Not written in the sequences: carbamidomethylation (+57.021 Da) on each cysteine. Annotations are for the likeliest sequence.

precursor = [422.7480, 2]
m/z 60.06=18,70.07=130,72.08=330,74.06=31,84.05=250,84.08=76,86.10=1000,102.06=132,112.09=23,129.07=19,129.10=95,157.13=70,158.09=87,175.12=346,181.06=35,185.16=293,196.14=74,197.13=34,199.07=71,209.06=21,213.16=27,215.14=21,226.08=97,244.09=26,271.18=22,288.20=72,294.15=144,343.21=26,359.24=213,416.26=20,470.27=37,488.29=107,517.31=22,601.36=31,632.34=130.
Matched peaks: y1 +R (175.12), y2 +L (288.20), y3 +A (359.24), y4 +E (488.29), y5 +L (601.36), y1-NH3 (158.09), y2-NH3 (271.18), y4-H2O (470.27), imm. E-H2O (84.05), imm. K-NH3 (84.08), imm. L/I (86.10), imm. E (102.06), imm. R-NH3 (112.09)
Call: KDLEALR - firm
Formula: C36H65N11O12; Theoretical neutral mass: 843.4814 Da; Precursor mass error: +0.0 ppm; Intensity explained: 58%; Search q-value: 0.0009; Measured neutral mass: 843.481 Da; Order not fixed by the main ion series: K1-D2

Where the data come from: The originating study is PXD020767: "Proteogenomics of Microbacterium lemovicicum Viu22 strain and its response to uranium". Species sampled: Microbacterium sp. LEw-1055. Recorded for this sample: strain: Viu22. The protease here was trypsin. Data were collected on Q Exactive HF.